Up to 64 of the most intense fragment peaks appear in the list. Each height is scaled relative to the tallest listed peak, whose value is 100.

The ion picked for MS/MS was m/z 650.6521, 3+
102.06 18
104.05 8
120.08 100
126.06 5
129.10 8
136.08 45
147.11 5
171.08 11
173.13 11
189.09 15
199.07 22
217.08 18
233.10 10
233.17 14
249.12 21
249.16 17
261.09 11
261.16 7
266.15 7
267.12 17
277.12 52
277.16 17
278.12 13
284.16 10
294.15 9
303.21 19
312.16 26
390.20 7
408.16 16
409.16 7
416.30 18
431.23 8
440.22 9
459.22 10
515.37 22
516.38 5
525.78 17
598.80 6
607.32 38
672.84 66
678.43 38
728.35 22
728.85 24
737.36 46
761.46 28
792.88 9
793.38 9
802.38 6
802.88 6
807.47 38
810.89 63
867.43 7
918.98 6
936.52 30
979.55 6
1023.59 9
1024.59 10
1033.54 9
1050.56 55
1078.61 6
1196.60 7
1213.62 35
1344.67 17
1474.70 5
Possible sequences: {"ESIFEMYNEEYVIRK": "low, 50%", "ESIFEMYNEEYVLRK": "low, 50%"}
Neutral mass: 1948.934 Da
Assignments for the first candidate:
102.06 a1+
104.05 immonium M
120.08 immonium F
129.10 y1-H2O+
136.08 immonium Y
147.11 y1+
189.09 a2+
199.07 b2-H2O+
217.08 b2+
233.10 EM-CO internal
233.17 IF-CO internal
249.12 FE-CO internal
261.09 EM internal
261.16 IF internal
277.12 FE internal
303.21 y2+
312.16 b3-H2O+
390.20 IFE internal
408.16 FEM internal
409.16 MYN internal
416.30 y3+
459.22 b4-H2O+
515.37 y4+
525.78 y8++
598.80 y9-NH3++
607.32 y9++
672.84 y10++
678.43 y5+
728.35 y11-H2O++
728.85 y11-H2O++ isotope
737.36 y11++
802.38 y12-NH3++
802.88 y12-NH3++ isotope
807.47 y6+
810.89 y12++
867.43 y13++
936.52 y7+
1033.54 y8-NH3+
1050.56 y8+
1196.60 y9-NH3+
1213.62 y9+
1344.67 y10+

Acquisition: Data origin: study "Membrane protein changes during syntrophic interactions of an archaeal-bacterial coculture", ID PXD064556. The study covers Nitratidesulfovibrio vulgaris str. Hildenborough and Methanococcus maripaludis S2. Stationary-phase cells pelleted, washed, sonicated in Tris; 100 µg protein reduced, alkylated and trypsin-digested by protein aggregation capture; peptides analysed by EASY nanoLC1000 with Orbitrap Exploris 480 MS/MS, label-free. Experimental condition: treatment: monoculture; material: whole cells; medium: CCMA medium, anaerobic, 37 °C; time: stationary phase. Enzyme: trypsin. The instrument in this experiment was Orbitrap Exploris 480; ions were fragmented by HCD.